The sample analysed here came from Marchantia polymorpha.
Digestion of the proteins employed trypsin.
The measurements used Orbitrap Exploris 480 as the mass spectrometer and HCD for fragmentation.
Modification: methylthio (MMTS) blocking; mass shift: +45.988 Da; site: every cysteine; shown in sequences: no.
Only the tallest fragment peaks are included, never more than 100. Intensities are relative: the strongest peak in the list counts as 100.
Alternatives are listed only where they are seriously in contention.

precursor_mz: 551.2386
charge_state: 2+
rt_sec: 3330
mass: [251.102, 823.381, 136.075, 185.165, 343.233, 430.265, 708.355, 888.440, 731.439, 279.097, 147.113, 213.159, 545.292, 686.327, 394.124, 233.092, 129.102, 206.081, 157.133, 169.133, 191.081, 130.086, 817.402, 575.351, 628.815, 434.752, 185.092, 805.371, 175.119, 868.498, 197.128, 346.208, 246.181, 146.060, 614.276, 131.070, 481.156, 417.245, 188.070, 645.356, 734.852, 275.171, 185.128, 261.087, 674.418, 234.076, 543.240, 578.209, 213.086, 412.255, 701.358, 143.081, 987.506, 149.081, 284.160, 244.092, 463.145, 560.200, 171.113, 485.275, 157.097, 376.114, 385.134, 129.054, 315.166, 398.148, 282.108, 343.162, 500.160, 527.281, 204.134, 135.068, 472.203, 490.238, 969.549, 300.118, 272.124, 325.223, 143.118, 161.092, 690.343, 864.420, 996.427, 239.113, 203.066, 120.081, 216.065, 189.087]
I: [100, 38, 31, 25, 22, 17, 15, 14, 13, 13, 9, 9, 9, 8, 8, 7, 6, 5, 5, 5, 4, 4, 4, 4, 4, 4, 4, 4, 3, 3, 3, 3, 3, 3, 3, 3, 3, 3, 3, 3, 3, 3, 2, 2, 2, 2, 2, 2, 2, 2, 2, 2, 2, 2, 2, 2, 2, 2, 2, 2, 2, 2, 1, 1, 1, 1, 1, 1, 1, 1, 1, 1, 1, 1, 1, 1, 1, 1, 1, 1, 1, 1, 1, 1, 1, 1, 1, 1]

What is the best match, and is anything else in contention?
DYDYDSPVK, probability 0.99

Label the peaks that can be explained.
[(129.102, "y1-H2O"), (130.086, "y1-NH3"), (136.075, "imm(Y)"), (147.113, "y1"), (157.097, "int. SP-CO"), (169.133, "int. PV-CO"), (185.092, "int. SP"), (197.128, "int. PV"), (203.066, "int. DS"), (246.181, "y2"), (251.102, "a2"), (261.087, "b2-H2O"), (279.097, "b2"), (282.108, "int. DSP-H2O"), (284.160, "int. SPV"), (300.118, "int. DSP"), (325.223, "y3-H2O"), (343.233, "y3"), (376.114, "b3-H2O"), (394.124, "b3"), (412.255, "y4-H2O"), (430.265, "y4"), (481.156, "int. DYDS"), (527.281, "y5-H2O"), (545.292, "y5"), (690.343, "y6-H2O"), (708.355, "y6"), (805.371, "y7-H2O"), (823.381, "y7")]
Probably co-isolated: LAPDGDDTHGVSTLVR [z=3] - y1 175.119, b2 185.128, y5 575.351, y6 674.418, y7 731.439, y8 868.498, y9 969.549